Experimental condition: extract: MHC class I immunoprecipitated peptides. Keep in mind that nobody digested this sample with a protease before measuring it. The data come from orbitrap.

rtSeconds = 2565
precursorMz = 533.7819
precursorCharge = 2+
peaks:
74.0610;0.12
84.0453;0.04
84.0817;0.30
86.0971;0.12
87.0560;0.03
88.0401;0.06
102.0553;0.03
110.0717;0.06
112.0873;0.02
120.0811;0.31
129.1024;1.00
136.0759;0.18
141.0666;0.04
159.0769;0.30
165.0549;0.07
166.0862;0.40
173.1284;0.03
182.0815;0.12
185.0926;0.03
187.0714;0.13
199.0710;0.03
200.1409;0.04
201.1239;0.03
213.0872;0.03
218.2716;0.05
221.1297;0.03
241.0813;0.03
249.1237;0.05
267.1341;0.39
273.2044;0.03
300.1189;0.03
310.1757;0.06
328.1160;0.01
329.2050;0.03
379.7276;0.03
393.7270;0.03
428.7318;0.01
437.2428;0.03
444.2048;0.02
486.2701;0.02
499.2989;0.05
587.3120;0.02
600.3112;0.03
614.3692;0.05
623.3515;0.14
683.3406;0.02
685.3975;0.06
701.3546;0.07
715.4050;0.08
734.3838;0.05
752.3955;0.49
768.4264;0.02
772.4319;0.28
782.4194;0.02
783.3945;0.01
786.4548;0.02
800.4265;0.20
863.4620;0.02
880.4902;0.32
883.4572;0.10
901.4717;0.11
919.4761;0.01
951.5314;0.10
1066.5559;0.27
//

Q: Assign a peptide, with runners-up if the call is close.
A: DAKERTVTF (prob. 99%)

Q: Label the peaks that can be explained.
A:
y6 752.40
y1 166.09
y2 267.13
y7 880.49
Imm-F 120.08
a2 159.08
Imm-K-NH3 84.08
a7 772.43
prec 1066.56
b7 800.43
y5 623.35
b2 187.07
Imm-T 74.06
b8 901.47
y8 951.53
b8-H2O 883.46
b6 701.35
a1 88.04
y6-H2O 734.38
y2-H2O 249.12
Imm-E-H2O 84.05
int(AK) 200.14
int(TV) 201.12
Imm-E 102.06
b5 600.31
int(TV-CO) 173.13
Imm-R-NH3 112.09
b4 444.20
y7-NH3 863.46
b6-H2O 683.34
int(ERTV) 486.27
b7-H2O 782.42
b7-NH3 783.39

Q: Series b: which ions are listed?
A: b2, b4, b5, b6, b7 and b8.

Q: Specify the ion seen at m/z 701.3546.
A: m/z 701.3546 represents b6, namely the first 6 residues (DAKERT), charge 1+.